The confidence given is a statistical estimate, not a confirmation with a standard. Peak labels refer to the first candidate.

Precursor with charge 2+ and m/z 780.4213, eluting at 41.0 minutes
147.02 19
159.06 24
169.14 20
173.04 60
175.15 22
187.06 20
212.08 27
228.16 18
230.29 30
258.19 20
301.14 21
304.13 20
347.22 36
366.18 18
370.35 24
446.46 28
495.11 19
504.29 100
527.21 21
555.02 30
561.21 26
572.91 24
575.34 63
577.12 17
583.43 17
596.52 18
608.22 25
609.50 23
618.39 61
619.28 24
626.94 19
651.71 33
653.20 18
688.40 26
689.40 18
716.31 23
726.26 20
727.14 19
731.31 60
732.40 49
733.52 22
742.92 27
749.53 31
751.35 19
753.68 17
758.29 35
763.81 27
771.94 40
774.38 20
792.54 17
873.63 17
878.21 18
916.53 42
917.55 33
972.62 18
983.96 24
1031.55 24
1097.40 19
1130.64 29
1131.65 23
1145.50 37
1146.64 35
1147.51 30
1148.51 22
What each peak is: 147.02 is y1 +K; 504.29 is y4 +PME; 575.34 is y5 +A; 688.40 is y6 +L; 916.53 is y8 +EV; 1130.64 is y10 +TI; 258.19 is y2-H2O; 173.04 is a2; 1131.65 is y10 M+1
Suggested sequence: SITQTIEVLAPMEK
Assignment confidence: fairly confident, 90%
Formula: C68H118N16O23S | Calculated monoisotopic mass: 1558.8276 Da | Intensity explained: 21% | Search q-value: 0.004 | Order taken from the database: S1-Q4, T5-I6, E7-V8, P11-E13

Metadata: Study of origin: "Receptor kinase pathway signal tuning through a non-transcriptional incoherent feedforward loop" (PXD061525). The sample was sourced from Arabidopsis thaliana. Sample details: treatment: mock; material: seedlings; time: 2 h treatment; extract: anti-GFP immunoprecipitate, MAKR5 gel band 60-100 kDa. Digestion of the proteins employed trypsin. MS used: Orbitrap Fusion. Expect fragment mass errors of up to 0.5 m/z.